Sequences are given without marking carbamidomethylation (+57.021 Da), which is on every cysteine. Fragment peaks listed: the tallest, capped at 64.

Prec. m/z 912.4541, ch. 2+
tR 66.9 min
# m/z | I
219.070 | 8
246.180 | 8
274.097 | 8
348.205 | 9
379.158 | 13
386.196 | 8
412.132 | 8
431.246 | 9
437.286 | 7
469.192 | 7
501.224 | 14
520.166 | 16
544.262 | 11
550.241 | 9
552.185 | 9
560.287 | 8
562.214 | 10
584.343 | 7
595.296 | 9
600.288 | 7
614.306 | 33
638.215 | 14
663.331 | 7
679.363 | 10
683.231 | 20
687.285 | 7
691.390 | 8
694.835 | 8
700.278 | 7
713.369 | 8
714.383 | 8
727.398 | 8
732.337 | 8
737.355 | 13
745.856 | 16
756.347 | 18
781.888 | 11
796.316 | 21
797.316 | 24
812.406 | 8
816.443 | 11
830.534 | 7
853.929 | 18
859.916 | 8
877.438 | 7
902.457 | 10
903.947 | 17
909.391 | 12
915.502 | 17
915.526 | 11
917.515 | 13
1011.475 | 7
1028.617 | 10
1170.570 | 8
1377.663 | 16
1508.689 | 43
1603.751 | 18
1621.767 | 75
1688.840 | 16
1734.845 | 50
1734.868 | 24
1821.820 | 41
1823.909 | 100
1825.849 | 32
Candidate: MDGTDYIIVKQEDILA
Conf.: almost certain
Calculated mass: 1822.9023 Da
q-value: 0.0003
Measured neutral mass: 1822.894 Da
Peak labels:
431.25 y4
501.22 int. KQED
520.17 b5
560.29 y5
683.23 b6
745.86 b13-H2O^2
796.32 b7
816.44 y7
903.95 parent-NH3^2
909.39 b8
915.53 y8
1028.62 y9
1508.69 b13
1603.75 b14-H2O
1621.77 b14
1734.87 b15
1823.91 parent

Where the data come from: The protein sample was treated with trypsin for digestion.